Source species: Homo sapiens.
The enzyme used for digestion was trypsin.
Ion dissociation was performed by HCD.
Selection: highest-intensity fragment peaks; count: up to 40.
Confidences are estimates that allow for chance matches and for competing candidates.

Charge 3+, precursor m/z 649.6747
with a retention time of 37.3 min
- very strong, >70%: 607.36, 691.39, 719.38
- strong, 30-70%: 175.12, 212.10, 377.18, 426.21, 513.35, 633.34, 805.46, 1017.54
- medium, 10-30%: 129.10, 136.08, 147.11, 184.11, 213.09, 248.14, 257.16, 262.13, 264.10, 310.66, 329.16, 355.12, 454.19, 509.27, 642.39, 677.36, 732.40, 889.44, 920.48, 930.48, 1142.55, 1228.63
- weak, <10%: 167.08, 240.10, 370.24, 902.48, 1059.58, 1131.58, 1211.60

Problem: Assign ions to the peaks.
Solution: y1 +K (147.11) | y4 +PIR (513.35) | y5 +E (642.39) | y6 +Y (805.46) | y7 +D (920.48) | y8 +P (1017.54) | y8(2+) (509.27) | y9 +N (1131.58) | y10 +P (1228.63) | b2 +(+43.01)-ER (329.16) | b3 +P (426.21) | b4(2+) +P (262.13) | b5(2+) +P (310.66) | b6 +V (719.38) | b8 +PN (930.48) | b10 +PD (1142.55) | y1-18 (129.10) | y10-17 (1211.60) | a6 (691.39) | a8 (902.48) | PN-28 internal (184.11) | PN internal (212.10) | PD internal (213.09) | imm(Y) (136.08)

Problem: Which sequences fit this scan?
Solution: (+43.01)-ERPPPVPNPDYEPIRK - very strong

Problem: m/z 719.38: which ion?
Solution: That's b6 at m/z 719.38, in other words the first 6 residues (ERPPPV), charge 1+.